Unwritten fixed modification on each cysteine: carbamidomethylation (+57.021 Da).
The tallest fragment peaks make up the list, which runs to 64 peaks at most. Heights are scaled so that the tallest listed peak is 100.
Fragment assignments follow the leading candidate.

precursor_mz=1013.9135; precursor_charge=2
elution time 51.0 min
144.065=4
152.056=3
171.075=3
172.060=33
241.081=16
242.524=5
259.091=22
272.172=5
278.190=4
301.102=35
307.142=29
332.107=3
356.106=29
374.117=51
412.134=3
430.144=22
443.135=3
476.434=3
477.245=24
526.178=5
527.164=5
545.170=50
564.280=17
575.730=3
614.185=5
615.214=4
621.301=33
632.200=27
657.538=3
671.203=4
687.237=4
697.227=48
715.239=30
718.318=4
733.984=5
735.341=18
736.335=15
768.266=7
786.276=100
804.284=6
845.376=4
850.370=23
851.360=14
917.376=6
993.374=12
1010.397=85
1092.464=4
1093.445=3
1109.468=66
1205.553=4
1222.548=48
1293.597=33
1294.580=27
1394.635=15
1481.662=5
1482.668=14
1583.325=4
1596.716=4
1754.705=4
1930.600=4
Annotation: y2+ 307.14 | internal EDS 332.11 | internal EED-H2O 356.11 | internal EED 374.12 | y4+ 477.25 | y5+ 564.28 | y6+ 621.30 | y7-NH3+ 718.32 | y7+ 735.34 | y8+ 850.37 | y9-NH3+ 993.37 | y9+ 1010.40 | y10+ 1109.47 | y11+ 1222.55 | y12+ 1293.60 | y13+ 1394.64 | y14+ 1481.66 | y15+ 1596.72
Rank 1: [Carbamyl]-EEEDSTALVCDNGSGLCK [very high, 99%]
Mods: carbamylation on the N-terminus; Chemical formula: C78H127N23O36S2; Share of listed intensity explained: 47%; Cleavages seen: 13 of 17; Neutral mass: 2025.812 Da; Order taken from the database: E1-E3, G15-L16, C17-K18

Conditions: The sample was sourced from Homo sapiens. Conditions of this sample: strain: HCA2-hTert; material: primary fibroblasts; genotype: ATG7 knockout; treatment: heavy SILAC labeling (13C6 Arg, 13C6 Lys); time: 4 days of labeling; medium: SILAC MEM with 15% dialyzed FBS; setting: confluent quiescent culture. Fragmentation = HCD.